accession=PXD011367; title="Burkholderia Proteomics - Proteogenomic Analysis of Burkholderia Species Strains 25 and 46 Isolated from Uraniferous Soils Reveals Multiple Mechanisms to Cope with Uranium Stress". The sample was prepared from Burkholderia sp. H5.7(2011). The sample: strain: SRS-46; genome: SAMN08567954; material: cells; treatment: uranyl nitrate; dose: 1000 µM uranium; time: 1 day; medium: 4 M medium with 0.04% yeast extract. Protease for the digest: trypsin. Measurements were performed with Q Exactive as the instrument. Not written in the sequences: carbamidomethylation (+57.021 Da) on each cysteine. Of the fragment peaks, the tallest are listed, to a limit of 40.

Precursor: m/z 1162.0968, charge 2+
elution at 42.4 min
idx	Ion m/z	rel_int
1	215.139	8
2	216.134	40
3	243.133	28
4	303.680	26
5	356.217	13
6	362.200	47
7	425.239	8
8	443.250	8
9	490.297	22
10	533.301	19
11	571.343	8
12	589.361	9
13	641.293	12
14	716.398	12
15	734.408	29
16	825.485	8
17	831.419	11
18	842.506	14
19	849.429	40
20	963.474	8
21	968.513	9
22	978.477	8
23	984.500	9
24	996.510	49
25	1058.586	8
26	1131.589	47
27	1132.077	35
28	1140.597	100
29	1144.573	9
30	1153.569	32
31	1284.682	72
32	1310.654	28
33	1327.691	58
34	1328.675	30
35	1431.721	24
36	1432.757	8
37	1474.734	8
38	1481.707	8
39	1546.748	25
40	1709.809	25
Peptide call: ELLSKYDFPGDDTPIVK(carb)GSAK
Confidence in the match: 80%
Not ruled out: anything else, 20%
Precursor neutral mass: 2322.179 Da
What each peak is:
215.139  a2+
216.134  internal SK
243.133  b2+
356.217  b3+
362.200  y4+
425.239  b4-H2O+
443.250  b4+
533.301  y5+
571.343  b5+
716.398  b6-H2O+
734.408  b6+
825.485  y8-NH3+
831.419  b7-H2O+
842.506  y8+
849.429  b7+
968.513  a8+
978.477  b8-H2O+
984.500  y18++
996.510  b8+
1058.586  y10+
1153.569  prec-NH3++
1310.654  y13-NH3+
1327.691  y13+
1474.734  y14+
1481.707  b13+